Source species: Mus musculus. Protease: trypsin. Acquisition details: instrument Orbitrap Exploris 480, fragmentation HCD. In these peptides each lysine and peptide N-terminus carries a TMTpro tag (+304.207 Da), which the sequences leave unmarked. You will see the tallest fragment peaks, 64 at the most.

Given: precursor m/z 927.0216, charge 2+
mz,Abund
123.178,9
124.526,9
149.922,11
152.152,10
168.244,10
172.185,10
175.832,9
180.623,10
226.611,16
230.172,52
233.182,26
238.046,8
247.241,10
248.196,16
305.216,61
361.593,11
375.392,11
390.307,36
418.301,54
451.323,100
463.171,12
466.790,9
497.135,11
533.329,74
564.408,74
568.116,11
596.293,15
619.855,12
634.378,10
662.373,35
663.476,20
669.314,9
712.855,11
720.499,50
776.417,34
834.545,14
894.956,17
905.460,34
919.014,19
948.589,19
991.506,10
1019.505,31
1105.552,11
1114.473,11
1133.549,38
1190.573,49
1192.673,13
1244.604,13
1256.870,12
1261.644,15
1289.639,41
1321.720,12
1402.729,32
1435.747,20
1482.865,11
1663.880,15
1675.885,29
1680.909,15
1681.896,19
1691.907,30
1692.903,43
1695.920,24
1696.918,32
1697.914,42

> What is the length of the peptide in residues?
Residues: 11.

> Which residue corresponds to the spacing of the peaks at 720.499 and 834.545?
The spacing comes out at 114.046. That corresponds to asparagine (N), residue mass 114.043.

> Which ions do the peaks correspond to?
451.323 y1
564.408 y2
663.476 y3
720.499 y4
834.545 y5
948.589 y6
1435.747 y10
418.301 b1
533.329 b2
662.373 b3
776.417 b4
905.460 b5
1019.505 b6
1133.549 b7
1190.573 b8
1289.639 b9
1402.729 b10
390.307 a1
634.378 a3
991.506 a6
1105.552 a7
1261.644 a9
305.216 intact tag

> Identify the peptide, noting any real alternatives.
IDENENNGVLK (secure)

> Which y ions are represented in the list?
y1, y2, y3, y4, y5, y6 and y10.

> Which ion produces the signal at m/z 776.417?
Ion: b4. m/z: 776.417. Corresponds to the first 4 residues (IDEN), charge 1+.

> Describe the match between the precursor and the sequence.
The calculated m/z comes out at 927.0166, for an error of +5.3 ppm.

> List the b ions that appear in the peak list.
b1, b2, b3, b4, b5, b6, b7, b8, b9 and b10.